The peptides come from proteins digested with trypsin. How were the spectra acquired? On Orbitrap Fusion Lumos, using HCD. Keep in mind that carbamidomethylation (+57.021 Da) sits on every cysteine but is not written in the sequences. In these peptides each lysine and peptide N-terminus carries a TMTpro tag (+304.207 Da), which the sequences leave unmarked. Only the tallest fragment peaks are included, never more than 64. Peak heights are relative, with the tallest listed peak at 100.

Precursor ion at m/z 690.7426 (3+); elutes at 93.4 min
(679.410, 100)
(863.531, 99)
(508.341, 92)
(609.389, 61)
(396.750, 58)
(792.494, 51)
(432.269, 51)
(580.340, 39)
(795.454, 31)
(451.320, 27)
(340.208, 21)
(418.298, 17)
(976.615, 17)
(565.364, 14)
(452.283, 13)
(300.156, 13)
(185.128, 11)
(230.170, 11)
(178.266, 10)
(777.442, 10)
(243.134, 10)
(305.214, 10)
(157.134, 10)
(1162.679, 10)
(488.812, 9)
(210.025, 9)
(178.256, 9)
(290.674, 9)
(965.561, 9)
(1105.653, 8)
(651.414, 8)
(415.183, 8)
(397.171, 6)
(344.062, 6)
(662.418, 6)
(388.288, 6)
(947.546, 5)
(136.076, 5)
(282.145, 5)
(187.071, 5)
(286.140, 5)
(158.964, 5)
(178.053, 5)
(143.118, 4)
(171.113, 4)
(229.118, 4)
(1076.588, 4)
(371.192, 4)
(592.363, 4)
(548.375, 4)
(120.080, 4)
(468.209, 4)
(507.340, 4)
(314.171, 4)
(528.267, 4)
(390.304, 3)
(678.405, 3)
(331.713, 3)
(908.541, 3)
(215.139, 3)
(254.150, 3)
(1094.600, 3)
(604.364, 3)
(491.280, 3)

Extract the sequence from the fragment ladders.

The precursor at m/z 690.7426 with charge 3+ has a neutral mass of 2069.206 Da.

Stepping through the y ions from the C-terminus, beginning from water plus a proton (19.018):
y1 451.320: +432.302 = K(+304.21)
y2 508.341: +57.021 = G
y3 609.389: +101.048 = T
y 795.454: +186.065 = a gap consistent with W, or A + D, or E + G
y 908.541: +113.087 = L/I
y 965.561: +57.020 = G
y 1094.600: +129.039 = E
Beyond the last y ion, up to the whole peptide (MH+): 975.61 = a gap, left open

Reading the b ions from the N-terminus, with a proton (1.007) as the start:
b1 452.283: +451.276 = F with the terminal +304.21
b2 580.340: +128.057 = Q
b3 679.410: +99.070 = V
b4 792.494: +113.084 = L/I
b5 863.531: +71.037 = A
b6 976.615: +113.084 = L/I
b7 1105.653: +129.038 = E
b8 1162.679: +57.026 = G

Sequence with mass gaps: FQVLALEGL<186.065>TGK. Leu and Ile weigh the same, so both are written L.

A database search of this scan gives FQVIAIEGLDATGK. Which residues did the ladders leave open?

186.065 Da is DA, whose residues add up to 186.064.
Total: 2069.202 Da calculated, 2069.206 Da from the precursor.

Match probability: 99%
Marked peaks: 451.320 = y1 | 508.341 = y2 | 609.389 = y3 | 795.454 = y5 | 908.541 = y6 | 965.561 = y7 | 1094.600 = y8 | 452.283 = b1 | 580.340 = b2 | 679.410 = b3 | 792.494 = b4 | 863.531 = b5 | 976.615 = b6 | 1105.653 = b7 | 1162.679 = b8 | 592.363 = y3-NH3 | 662.418 = y4-H2O | 331.713 = y4-H2O^2+ | 777.442 = y5-H2O | 947.546 = y7-H2O | 1076.588 = y8-H2O | 651.414 = a3 | 143.118 = internal GL-CO | 157.134 = internal IA-CO | 171.113 = internal GL | 185.128 = internal IA | 187.071 = internal EG | 215.139 = internal IE-CO | 229.118 = internal LD | 243.134 = internal IE | 282.145 = internal IEG-H2O | 286.140 = internal GLD | 300.156 = internal IEG | 314.171 = internal AIE | 371.192 = internal AIEG | 415.183 = internal EGLD | 120.080 = Imm-F | 305.214 = intact tag